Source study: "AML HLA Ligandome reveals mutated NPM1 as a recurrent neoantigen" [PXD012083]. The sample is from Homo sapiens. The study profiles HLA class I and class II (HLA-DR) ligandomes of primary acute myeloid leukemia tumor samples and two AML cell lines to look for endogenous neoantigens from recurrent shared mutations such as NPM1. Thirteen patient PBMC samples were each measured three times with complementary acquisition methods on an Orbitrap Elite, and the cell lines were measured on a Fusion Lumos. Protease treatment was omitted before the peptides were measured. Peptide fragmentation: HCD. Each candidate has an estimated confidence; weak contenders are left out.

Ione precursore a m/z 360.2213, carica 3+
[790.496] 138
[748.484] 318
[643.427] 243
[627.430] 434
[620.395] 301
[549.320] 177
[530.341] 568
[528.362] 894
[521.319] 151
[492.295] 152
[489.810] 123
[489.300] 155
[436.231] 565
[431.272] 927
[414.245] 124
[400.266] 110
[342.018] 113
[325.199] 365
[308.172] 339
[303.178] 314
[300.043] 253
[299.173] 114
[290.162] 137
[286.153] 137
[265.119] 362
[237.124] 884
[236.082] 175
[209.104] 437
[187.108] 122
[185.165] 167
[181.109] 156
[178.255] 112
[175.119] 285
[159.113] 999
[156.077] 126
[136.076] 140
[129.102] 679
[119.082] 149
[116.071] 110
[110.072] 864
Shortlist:
* HAVQLVKQR, probability 0.99
PTMs: none
Backbone bonds with an ion: 7 of 8
From protein: Tripeptidyl-peptidase 2 (TPP2, P29144)
Position in protein: 691-699
Taxon: Homo sapiens
Precursor neutral mass: 1077.642 Da
Order taken from the database: H1-A2
Assigned peaks: 175.12: y1 | 303.18: y2 | 431.27: y3 | 530.34: y4 | 643.43: y5 | 209.10: b2 | 308.17: b3 | 436.23: b4 | 549.32: b5 | 286.15: y2-17 | 414.25: y3-17 | 290.16: b3-18 | 181.11: a2 | 521.32: a5 | 299.17: int. AVQ | 110.07: immonium H